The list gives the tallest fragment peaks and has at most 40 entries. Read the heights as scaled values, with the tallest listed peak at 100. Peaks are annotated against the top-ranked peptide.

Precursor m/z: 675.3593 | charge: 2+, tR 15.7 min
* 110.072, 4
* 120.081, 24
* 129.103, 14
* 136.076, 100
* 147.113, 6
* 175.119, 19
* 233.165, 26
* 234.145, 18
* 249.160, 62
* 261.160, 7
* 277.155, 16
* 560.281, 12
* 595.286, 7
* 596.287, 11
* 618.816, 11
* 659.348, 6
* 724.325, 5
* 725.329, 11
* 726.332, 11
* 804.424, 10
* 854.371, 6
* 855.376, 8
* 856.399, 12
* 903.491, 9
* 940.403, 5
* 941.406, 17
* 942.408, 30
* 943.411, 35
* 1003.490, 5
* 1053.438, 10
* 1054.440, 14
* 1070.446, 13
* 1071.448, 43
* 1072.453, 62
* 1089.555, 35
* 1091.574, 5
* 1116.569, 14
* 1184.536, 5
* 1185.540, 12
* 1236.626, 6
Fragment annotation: y1 = 147.11, y2 = 234.15, y7 = 804.42, y8 = 903.49, y10 = 1089.56, y11 = 1236.63, y11++ = 618.82, b2 = 261.16, b10 = 1116.57, y1-H2O = 129.10, a2 = 233.17, imm. F = 120.08
Assignment: LFGEVTRPTN(deam)SK
Confidence in the match: moderate
Observed mass: 1348.704 Da

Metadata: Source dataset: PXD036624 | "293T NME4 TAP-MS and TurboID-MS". The sample originates from Homo sapiens. Recorded for this sample: strain: HEK293T; material: cells; treatment: bait: NME4. The protease used was trypsin. Measured on Q Exactive HF (HCD).